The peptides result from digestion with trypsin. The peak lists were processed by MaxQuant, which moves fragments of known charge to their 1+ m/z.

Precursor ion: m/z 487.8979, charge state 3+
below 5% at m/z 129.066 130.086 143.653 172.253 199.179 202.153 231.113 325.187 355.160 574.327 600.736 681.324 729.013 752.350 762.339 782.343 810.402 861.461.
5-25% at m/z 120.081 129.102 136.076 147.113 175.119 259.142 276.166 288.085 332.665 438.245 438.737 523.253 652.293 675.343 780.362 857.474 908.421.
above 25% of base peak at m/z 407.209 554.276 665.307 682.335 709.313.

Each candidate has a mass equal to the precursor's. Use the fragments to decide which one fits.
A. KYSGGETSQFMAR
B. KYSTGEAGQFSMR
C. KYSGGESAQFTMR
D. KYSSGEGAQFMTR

The peptide is KYSSGEGAQFMTR (D). b and y ions matched to peaks: 1 for A, 1 for B, 8 for C and 12 for D.

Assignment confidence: firm
Interpreted peaks: 175.119 y1, 276.166 y2, 407.209 y3, 554.276 y4, 682.335 y5, 810.402 y7, 523.253 b5, 652.293 b6, 709.313 b7, 355.160 b7++, 780.362 b8, 908.421 b9, 259.142 y2-NH3, 665.307 y5-NH3, 332.665 y5-H2O++, 762.339 b8-H2O, 681.324 a7, 129.066 int. GA, 120.081 F immonium, 136.076 Y immonium